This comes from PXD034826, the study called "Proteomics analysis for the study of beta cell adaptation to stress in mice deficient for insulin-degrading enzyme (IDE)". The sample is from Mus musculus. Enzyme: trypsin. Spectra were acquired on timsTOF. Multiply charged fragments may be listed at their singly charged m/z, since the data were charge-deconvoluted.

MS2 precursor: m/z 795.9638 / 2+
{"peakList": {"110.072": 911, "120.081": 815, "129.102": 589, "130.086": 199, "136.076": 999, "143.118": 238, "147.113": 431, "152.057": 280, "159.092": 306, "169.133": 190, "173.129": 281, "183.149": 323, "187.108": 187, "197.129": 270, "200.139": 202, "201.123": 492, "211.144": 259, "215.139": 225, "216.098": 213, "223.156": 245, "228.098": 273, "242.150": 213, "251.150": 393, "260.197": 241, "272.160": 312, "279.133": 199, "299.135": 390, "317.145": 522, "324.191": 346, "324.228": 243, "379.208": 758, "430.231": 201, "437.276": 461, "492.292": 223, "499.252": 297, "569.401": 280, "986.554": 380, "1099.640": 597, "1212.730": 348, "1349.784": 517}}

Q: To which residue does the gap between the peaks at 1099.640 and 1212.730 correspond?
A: The interval measures 113.090 and matches leucine or isoleucine (L/I), residue mass 113.084.

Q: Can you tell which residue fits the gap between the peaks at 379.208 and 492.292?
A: The spacing comes out at 113.084. That corresponds to leucine or isoleucine (L/I), residue mass 113.084.

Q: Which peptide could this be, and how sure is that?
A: LQHLIEQVEQILK [confident]

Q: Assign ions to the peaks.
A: 110.072 is imm. H, 129.102 is y1-H2O, 130.086 is y1-NH3, 147.113 is y1, 242.150 is b2, 260.197 is y2, 379.208 is b3, 492.292 is b4, 986.554 is y8, 1099.640 is y9, 1212.730 is y10, 1349.784 is y11

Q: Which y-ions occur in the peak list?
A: y1, y2, y8, y9, y10 and y11.

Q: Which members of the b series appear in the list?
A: b2, b3 and b4.